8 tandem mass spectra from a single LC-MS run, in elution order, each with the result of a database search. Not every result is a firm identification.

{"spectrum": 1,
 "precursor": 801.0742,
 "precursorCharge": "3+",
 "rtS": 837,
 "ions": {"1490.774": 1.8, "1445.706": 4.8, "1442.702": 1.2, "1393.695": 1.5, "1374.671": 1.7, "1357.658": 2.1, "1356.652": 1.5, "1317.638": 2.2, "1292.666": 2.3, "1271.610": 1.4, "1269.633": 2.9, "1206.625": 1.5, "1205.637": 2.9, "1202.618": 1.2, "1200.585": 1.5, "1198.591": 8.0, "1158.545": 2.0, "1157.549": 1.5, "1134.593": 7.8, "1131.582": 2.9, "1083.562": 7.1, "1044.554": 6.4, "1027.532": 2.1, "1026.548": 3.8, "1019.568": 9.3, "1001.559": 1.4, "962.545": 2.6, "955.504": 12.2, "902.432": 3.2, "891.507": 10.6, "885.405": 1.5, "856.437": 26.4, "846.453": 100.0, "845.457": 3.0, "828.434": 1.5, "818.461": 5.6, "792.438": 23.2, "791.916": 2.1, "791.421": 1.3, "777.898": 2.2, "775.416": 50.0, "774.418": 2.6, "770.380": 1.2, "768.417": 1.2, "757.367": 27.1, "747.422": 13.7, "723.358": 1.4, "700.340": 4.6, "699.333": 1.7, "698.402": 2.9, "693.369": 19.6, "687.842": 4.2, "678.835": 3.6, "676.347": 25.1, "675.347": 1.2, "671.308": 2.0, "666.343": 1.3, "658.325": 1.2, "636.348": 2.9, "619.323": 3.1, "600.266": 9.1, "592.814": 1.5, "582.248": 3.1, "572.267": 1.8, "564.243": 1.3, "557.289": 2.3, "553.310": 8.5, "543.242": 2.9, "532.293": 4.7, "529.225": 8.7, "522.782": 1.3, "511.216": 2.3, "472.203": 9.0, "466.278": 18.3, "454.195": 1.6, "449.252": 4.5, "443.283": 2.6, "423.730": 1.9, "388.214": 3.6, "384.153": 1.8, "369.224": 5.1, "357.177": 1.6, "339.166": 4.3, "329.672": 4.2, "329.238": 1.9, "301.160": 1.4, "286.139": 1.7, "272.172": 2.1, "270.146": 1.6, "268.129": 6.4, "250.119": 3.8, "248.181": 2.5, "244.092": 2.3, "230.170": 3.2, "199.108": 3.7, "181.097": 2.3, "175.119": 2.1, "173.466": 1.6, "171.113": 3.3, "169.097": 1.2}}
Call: [TMT6plex]-SSQSGVAPTSADGAVVGM[Oxidation]SPPPR as its M+1 isotope
Certainty: confident
Interpreted peaks:
- y1 +R, 175.119
- y2 +P, 272.172
- y3 +P, 369.224
- y4 +P, 466.278
- y5 +S, 553.310
- y6 +M[Oxidation], 700.340
- y7 +G, 757.367
- y8 +V, 856.437
- y9 +V, 955.504
- y10 +A, 1026.548
- y11 +G, 1083.562
- y12 +D, 1198.591
- y13 +A, 1269.633
- y14 +S, 1356.652
- y14²⁺, 678.835
- b3 +[TMT6plex]-SSQ, 532.293
- b4 +S, 619.323
- b5 +G, 676.347
- b6 +V, 775.416
- b7 +A, 846.453
- b9 +PT, 1044.554
- b10 +S, 1131.582
- b11 +A, 1202.618
- b12 +D, 1317.638
- b13 +G, 1374.671
- b14 +A, 1445.706
- y4-NH3, 449.252
- y6-CH4SO, 636.348
- y7-CH4SO, 693.369
- y8-CH4SO, 792.438
- y9-CH4SO, 891.507
- y10-CH4SO, 962.545
- y11-CH4SO, 1019.568
- y12-CH4SO, 1134.593
- y14-CH4SO, 1292.666
- b7-H2O, 828.434
- b9-NH3, 1027.532
- a6, 747.422
- a7, 818.461
- int AP, 169.097
- int VA, 171.113
- int PT-H2O, 181.097
- int PT, 199.108
- int ADG, 244.092
- int PTS-H2O, 268.129
- int APT, 270.146
- int PTS, 286.139
- int APTS, 357.177
- int PTSAD, 472.203
- int PTSADG, 529.225
- whole tag, 230.170
- y14 iso1, 1357.658

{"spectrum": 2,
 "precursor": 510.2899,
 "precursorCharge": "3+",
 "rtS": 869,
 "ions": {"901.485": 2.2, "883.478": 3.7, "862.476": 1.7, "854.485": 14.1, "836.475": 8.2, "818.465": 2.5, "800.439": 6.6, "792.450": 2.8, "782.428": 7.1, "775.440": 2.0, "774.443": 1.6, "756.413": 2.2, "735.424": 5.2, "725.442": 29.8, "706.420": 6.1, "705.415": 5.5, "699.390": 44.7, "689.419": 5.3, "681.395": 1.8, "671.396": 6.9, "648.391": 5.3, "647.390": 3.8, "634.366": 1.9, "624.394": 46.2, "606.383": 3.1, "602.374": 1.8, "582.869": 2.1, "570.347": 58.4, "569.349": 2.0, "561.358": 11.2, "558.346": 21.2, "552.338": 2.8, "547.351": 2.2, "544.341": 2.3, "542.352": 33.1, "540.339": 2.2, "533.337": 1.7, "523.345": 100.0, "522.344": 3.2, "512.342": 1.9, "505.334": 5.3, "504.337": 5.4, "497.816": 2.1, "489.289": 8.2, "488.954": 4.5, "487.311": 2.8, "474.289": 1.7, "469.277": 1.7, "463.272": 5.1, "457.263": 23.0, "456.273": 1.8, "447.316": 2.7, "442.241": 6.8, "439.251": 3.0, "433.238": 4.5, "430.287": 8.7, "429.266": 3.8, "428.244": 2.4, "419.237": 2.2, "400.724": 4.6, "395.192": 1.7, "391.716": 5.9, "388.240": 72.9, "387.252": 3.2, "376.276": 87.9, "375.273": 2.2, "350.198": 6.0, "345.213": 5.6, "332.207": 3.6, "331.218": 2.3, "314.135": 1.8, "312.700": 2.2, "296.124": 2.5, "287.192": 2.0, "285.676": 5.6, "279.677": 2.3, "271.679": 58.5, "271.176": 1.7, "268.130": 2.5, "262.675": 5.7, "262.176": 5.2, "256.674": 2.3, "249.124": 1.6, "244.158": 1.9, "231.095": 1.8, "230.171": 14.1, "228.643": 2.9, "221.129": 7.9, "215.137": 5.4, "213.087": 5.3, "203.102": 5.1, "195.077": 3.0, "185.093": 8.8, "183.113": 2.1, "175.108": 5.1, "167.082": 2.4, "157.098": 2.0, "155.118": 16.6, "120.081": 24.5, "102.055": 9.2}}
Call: [TMT6plex]-TVQFSSSGQK[TMT6plex] as its M+2 isotope
Certainty: probable
Interpreted peaks:
- y1 +K[TMT6plex], 376.276
- y2 +Q, 504.337
- y3 +G, 561.358
- y4 +S, 648.391
- y5 +S, 735.424
- b1 +[TMT6plex]-T, 331.218
- b2 +V, 430.287
- b3 +Q, 558.346
- b4 +F, 705.415
- b5 +S, 792.450
- y2-NH3, 487.311
- y2-NH3²⁺, 244.158
- b3-H2O, 540.339
- b5-H2O, 774.443
- imm F, 120.081
- whole tag, 230.171
- b4 iso1, 706.420
- b5-H2O iso1, 775.440

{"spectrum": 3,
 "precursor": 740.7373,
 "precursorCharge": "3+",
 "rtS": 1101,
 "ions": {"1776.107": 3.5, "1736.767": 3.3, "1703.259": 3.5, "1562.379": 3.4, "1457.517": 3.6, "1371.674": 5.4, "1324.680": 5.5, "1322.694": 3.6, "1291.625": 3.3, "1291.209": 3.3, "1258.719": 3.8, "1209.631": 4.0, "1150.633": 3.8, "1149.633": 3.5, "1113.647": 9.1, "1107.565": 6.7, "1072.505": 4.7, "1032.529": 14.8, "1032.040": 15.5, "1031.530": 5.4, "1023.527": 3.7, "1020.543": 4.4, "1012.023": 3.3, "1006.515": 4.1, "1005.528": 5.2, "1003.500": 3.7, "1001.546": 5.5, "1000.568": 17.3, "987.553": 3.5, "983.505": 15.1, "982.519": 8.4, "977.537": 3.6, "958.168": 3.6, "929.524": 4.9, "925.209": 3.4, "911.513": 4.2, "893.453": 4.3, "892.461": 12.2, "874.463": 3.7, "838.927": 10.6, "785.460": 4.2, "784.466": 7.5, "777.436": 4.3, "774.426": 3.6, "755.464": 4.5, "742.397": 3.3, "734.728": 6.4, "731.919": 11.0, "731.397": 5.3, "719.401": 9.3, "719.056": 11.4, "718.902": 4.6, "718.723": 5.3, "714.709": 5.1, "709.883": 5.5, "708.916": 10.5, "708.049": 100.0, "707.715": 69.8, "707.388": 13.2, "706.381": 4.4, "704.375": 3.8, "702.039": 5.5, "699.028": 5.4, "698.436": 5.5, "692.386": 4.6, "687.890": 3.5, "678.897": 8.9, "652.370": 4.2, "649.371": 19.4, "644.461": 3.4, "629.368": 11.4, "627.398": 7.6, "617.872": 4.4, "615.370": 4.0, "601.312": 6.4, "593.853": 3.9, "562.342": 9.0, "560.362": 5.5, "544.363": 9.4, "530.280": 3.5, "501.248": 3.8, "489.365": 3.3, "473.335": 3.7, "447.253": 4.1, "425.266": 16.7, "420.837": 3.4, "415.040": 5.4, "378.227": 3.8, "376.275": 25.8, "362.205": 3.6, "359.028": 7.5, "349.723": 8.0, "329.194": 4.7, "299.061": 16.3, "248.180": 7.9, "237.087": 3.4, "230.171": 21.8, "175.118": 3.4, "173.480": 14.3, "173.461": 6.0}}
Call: [TMT6plex]-VLGQAGSSALSQN[Deamidated]QSGEK[TMT6plex]
Certainty: probable
Interpreted peaks:
- y1 +K[TMT6plex], 376.275
- y3 +GE, 562.342
- y4 +S, 649.371
- y5 +Q, 777.436
- y6 +N[Deamidated], 892.461
- y8 +SQ, 1107.565
- b4, 627.398
- b5 +A, 698.436
- b6 +G, 755.464
- b8 +SS, 929.524
- b9 +A, 1000.568
- b10 +L, 1113.647
- y6-H2O, 874.463
- y7-NH3, 1003.500
- b8-H2O, 911.513
- precursor-H2O³⁺, 734.728
- whole tag, 230.171

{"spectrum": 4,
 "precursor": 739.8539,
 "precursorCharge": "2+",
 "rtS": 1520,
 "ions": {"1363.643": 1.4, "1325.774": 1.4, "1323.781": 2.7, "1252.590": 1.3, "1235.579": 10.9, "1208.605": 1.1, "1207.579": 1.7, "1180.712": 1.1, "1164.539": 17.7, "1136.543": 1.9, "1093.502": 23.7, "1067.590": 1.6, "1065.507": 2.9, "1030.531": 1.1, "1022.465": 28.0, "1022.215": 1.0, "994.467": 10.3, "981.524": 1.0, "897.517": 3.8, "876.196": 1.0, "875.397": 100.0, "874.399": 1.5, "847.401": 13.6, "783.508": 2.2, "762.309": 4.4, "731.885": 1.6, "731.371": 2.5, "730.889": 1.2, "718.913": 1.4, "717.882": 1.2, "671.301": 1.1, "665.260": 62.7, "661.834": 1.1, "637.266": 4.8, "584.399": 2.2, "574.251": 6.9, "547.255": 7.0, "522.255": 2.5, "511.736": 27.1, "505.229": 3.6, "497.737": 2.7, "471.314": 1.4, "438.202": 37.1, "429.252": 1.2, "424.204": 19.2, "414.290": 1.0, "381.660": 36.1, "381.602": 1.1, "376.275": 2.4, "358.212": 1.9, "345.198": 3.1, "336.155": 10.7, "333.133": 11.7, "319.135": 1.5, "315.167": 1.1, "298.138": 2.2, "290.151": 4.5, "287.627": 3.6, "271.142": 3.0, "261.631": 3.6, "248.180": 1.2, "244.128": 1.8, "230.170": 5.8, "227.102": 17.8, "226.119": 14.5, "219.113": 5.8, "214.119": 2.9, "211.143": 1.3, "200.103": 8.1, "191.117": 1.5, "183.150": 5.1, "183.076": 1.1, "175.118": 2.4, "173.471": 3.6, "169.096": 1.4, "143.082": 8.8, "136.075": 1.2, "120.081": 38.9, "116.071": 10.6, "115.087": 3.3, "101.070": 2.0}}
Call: [TMT6plex]-N[Deamidated]C[Carbamidomethyl]C[Carbamidomethyl]PLFAAAQP
Certainty: confident
Interpreted peaks:
- y1 +P, 116.071
- y2 +Q, 244.128
- y3 +A, 315.167
- b1 +[TMT6plex]-N[Deamidated], 345.198
- b2 +C[Carbamidomethyl], 505.229
- b3 +C[Carbamidomethyl], 665.260
- b4 +P, 762.309
- b5 +L, 875.397
- b6 +F, 1022.465
- b7 +A, 1093.502
- b8 +A, 1164.539
- b9 +A, 1235.579
- b10 +Q, 1363.643
- y2-H2O, 226.119
- y2-NH3, 227.102
- y3-NH3, 298.138
- a3, 637.266
- a5, 847.401
- a6, 994.467
- a7, 1065.507
- a8, 1136.543
- a9, 1207.579
- int AA-CO, 115.087
- int AA, 143.082
- int PL-CO, 183.150
- int FA-CO, 191.117
- int AQ, 200.103
- int PL, 211.143
- int AAA, 214.119
- int FA, 219.113
- int AAQ, 271.142
- int FAA, 290.151
- int PLF, 358.212
- int PLFA, 429.252
- imm Q, 101.070
- imm F, 120.081
- whole tag, 230.170

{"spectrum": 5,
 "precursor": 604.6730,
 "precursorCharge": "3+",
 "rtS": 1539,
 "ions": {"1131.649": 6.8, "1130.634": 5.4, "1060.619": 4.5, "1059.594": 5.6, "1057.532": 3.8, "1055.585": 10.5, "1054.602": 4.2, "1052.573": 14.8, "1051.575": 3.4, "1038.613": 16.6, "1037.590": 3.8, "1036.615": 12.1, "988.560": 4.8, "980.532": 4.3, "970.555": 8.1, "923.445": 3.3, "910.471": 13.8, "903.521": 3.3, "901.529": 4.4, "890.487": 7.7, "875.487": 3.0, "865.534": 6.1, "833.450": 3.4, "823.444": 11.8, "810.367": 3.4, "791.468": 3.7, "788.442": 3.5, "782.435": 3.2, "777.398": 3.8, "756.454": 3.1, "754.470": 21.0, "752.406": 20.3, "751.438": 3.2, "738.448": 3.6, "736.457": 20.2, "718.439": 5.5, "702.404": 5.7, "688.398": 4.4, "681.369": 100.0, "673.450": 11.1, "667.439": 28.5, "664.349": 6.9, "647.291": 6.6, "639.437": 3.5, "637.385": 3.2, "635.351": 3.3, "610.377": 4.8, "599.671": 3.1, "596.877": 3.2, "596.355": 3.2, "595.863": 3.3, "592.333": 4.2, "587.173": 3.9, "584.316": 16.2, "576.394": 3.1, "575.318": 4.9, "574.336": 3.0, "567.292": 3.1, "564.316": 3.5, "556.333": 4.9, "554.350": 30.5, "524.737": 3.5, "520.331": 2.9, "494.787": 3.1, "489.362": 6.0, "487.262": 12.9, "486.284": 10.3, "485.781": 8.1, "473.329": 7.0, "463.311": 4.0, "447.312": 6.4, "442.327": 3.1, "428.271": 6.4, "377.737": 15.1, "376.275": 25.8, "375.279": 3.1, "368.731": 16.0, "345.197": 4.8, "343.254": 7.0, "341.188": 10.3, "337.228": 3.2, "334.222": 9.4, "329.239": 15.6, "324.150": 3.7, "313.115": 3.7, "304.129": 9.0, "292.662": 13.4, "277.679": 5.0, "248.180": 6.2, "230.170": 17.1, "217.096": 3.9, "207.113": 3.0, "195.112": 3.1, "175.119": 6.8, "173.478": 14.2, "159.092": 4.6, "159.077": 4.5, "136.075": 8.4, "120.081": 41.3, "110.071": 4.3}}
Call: [TMT6plex]-VPQLSFSAAPPPAGSR as its M+1 isotope
Certainty: confident
Interpreted peaks:
- y1 +R, 175.119
- y5, 487.262
- y6 +P, 584.316
- y6²⁺, 292.662
- y7 +P, 681.369
- y7²⁺, 341.188
- y8 +A, 752.406
- y9 +A, 823.444
- y10 +S, 910.471
- y11 +F, 1057.532
- b1 +[TMT6plex]-V, 329.239
- b3 +PQ, 554.350
- b4 +L, 667.439
- b5 +S, 754.470
- b6 +F, 901.529
- b7 +S, 988.560
- b8 +A, 1059.594
- b9 +A, 1130.634
- y6-NH3, 567.292
- y7-NH3, 664.349
- b5-H2O, 736.457
- b7-H2O, 970.555
- a4, 639.437
- int SA, 159.077
- int PP, 195.112
- imm F, 120.081
- whole tag, 230.170

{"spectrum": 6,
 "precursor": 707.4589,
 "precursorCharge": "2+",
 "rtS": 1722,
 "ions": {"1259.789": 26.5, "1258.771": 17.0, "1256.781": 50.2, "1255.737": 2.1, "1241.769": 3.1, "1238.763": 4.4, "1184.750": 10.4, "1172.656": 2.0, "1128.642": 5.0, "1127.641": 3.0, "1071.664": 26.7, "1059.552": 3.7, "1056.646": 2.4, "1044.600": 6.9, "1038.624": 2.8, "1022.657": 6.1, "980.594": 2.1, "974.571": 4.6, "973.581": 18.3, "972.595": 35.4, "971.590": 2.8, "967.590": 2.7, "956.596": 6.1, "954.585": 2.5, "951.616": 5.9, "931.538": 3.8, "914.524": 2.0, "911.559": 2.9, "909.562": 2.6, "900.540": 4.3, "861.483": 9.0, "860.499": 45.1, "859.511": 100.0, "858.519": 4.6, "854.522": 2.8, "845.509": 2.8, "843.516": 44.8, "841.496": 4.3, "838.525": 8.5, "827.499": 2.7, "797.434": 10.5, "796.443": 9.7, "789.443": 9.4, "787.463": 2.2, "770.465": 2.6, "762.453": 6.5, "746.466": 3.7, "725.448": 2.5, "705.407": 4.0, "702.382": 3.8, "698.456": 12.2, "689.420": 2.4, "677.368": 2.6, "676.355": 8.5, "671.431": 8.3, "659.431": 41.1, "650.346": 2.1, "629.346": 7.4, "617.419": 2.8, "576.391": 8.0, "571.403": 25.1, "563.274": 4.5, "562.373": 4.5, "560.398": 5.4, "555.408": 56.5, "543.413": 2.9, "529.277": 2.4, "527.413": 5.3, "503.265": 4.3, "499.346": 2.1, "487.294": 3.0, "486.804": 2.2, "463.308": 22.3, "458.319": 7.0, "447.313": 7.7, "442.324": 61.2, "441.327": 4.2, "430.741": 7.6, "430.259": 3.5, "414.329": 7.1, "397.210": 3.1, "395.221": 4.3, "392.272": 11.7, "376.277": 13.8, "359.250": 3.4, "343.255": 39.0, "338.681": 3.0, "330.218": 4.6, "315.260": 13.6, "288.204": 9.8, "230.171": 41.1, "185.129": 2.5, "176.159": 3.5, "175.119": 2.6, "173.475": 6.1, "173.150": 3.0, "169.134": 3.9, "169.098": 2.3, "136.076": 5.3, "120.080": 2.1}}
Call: [TMT6plex]-LVLP[Oxidation]GELAK[TMT6plex]
Certainty: likely
Interpreted peaks:
- y1 +K[TMT6plex], 376.277
- y2 +A, 447.313
- y3 +L, 560.398
- y5 +GE, 746.466
- y6 +P[Oxidation], 859.511
- y6²⁺, 430.259
- y7 +L, 972.595
- y7²⁺, 486.804
- y8 +V, 1071.664
- b1 +[TMT6plex]-L, 343.255
- b2 +V, 442.324
- b3 +L, 555.408
- b6 +P[Oxidation]GE, 854.522
- y1-NH3, 359.250
- y4-H2O, 671.431
- y6-H2O, 841.496
- y7-H2O, 954.585
- a1, 315.260
- a2, 414.329
- a3, 527.413
- precursor-H2O²⁺, 698.456
- whole tag, 230.171

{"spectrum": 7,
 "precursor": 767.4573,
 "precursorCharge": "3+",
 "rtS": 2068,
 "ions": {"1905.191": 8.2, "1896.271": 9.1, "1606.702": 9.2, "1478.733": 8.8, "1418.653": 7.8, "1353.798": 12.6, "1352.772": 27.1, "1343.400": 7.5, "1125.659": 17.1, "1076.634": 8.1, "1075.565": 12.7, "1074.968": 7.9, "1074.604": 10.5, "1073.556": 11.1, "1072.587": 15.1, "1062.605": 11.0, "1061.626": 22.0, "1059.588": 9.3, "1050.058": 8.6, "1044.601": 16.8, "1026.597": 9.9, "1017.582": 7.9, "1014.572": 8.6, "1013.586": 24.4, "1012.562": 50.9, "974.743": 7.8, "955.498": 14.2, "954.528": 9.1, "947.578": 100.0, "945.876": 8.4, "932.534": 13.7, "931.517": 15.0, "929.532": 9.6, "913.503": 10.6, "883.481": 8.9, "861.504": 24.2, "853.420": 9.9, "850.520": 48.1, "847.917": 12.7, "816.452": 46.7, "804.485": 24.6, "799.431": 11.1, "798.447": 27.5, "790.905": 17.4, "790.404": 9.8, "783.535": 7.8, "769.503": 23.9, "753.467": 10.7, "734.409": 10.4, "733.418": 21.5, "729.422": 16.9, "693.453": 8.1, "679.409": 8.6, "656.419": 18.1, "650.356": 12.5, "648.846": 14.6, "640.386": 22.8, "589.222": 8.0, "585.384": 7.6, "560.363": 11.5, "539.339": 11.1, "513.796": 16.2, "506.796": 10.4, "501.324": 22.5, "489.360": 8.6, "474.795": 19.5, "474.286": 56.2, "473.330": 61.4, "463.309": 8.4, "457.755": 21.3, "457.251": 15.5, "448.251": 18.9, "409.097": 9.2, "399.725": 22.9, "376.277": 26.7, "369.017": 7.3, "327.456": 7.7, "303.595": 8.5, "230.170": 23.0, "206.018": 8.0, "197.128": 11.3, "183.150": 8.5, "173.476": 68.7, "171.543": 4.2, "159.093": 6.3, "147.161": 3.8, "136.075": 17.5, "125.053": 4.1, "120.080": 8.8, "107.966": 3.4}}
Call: [TMT6plex]-VTAPMSPVLLNPPLTYK[TMT6plex] as its M+1 isotope
Certainty: confident
Interpreted peaks:
- y1 +K[TMT6plex], 376.277
- y2 +Y, 539.339
- y3 +T, 640.386
- y4 +L, 753.467
- y5 +P, 850.520
- y6 +P, 947.578
- y6²⁺, 474.286
- y7 +N, 1061.626
- b3 +[TMT6plex]-VTA, 501.324
- b5 +PM, 729.422
- b6 +S, 816.452
- b7 +P, 913.503
- b8 +V, 1012.562
- b9 +L, 1125.659
- b11 +LN, 1352.772
- y7-NH3, 1044.601
- b6-H2O, 798.447
- a3, 473.330
- int PV, 197.128
- imm Y, 136.075
- whole tag, 230.170

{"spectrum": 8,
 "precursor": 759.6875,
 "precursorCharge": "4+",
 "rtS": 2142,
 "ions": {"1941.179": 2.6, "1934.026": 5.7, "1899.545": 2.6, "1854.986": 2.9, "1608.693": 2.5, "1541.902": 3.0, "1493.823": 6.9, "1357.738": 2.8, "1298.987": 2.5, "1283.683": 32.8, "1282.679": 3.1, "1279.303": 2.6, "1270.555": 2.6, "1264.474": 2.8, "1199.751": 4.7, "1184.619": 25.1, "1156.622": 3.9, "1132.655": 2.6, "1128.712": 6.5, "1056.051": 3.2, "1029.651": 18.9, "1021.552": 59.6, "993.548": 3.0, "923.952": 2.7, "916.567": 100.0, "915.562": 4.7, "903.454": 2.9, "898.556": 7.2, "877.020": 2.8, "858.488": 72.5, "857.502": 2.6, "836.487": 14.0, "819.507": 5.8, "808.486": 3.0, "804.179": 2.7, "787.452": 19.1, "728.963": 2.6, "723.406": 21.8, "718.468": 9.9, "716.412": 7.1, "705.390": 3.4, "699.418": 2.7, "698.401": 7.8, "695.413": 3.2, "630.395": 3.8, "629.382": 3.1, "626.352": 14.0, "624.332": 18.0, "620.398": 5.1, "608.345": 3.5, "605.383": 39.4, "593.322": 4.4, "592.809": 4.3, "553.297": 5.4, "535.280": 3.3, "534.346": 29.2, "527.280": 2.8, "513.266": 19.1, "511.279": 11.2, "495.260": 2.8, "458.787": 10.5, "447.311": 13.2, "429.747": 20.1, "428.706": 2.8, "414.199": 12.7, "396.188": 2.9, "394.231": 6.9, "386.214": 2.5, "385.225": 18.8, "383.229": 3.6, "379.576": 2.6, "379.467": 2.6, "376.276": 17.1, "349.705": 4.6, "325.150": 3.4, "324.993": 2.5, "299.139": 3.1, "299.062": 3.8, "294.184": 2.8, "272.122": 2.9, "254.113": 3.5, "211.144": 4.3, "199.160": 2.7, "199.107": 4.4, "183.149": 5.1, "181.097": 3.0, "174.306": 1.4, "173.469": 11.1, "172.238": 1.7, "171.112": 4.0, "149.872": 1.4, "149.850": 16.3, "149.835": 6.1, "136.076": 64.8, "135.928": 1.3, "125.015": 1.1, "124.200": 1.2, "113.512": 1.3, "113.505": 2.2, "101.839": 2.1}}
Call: [TMT6plex]-LGTGASAAYYVPLPSSAAVIPTIASAK[TMT6plex] as its M+1 isotope
Certainty: confident
Interpreted peaks:
- y1 +K[TMT6plex], 376.276
- y2 +A, 447.311
- y3 +S, 534.346
- y4 +A, 605.383
- y5 +I, 718.468
- y6 +T, 819.507
- y7 +P, 916.567
- y7²⁺, 458.787
- y8 +I, 1029.651
- y9 +V, 1128.712
- y10 +A, 1199.751
- y14, 1541.902
- b5, 629.382
- b6 +S, 716.412
- b7 +A, 787.452
- b8 +A, 858.488
- b9 +Y, 1021.552
- b10 +Y, 1184.619
- b11 +V, 1283.683
- b13 +PL, 1493.823
- y7-H2O, 898.556
- b6-H2O, 698.401
- a10, 1156.622
- int AV, 171.112
- int PT-H2O, 181.097
- int PL-CO, 183.149
- int PT, 199.107
- int PL, 211.144
- int PSS-H2O, 254.113
- int PSS, 272.122
- int PTIA, 383.229
- int PSSAA, 414.199
- int PSSAAV, 513.266
- int PLPSSA, 553.297
- imm Y, 136.076

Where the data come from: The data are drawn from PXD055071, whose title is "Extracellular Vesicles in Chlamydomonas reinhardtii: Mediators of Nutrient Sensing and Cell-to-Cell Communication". This one is from Chlamydomonas reinhardtii. Conditions of this sample: material: extracellular vesicles from culture medium. Peptides were produced with trypsin as the protease. Fragmentation: HCD; instrument: Orbitrap Fusion.